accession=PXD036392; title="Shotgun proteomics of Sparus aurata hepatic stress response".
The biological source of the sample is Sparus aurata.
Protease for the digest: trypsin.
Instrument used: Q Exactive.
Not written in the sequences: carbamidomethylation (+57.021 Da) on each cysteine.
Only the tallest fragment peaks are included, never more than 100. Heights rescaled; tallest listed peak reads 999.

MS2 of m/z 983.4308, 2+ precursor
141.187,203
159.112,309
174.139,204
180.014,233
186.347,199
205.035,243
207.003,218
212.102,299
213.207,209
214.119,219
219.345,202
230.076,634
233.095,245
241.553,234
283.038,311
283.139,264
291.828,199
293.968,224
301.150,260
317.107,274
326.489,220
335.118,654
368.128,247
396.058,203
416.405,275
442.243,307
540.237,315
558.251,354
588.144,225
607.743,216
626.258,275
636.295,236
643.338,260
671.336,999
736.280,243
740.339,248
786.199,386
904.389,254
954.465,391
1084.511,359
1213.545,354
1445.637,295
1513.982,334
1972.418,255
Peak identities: 335.118: y3; 558.251: b5; 671.336: b6; 1084.511: b10; 1213.545: b11; 1445.637: b13; 317.107: y3-H2O; 736.280: y7-NH3; 540.237: b5-H2O; 643.338: a6; 283.139: PNA internal; 301.150: SVN internal
Putative IDs:
1) KQEGDLPNAMETMSVNDS [90%]
Mods: none; Theoretical neutral mass: 1964.8456 Da; Precursor mass error: +0.8 ppm; Matched intensity: 35%; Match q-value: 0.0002; Protein: Serine--tRNA ligase, cytoplasmic (SARS1, A0A671UBC4); Location: 536-553; Organism: Sparus aurata; Order not fixed by the main ion series: K1-D5, P7-M10, T12-M13, S14-V15, N16-S18